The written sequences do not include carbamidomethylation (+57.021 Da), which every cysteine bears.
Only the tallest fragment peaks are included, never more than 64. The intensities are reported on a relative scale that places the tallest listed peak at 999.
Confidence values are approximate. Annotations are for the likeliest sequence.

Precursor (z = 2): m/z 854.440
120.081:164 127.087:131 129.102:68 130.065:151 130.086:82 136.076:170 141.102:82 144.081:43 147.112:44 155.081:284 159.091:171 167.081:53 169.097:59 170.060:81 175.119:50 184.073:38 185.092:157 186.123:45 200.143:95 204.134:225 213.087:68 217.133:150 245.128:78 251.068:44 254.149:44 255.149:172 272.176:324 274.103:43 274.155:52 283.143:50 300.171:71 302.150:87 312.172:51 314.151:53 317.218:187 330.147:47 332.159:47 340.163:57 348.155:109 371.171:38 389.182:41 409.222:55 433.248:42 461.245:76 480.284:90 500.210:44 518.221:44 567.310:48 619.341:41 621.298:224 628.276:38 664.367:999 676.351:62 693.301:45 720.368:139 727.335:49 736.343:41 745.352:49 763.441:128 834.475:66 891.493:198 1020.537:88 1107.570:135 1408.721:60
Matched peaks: -
Assignment: unknown
Neutral mass: 1706.865 Da

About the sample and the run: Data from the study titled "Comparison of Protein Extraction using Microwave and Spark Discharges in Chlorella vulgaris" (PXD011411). The analysed material came from Chlorella vulgaris. Recorded for this sample: material: whole cells; treatment: spark discharge; extract: pellet; time: directly processed. enzyme=trypsin. The mass spectrometer used was Q Exactive, with HCD as the fragmentation method.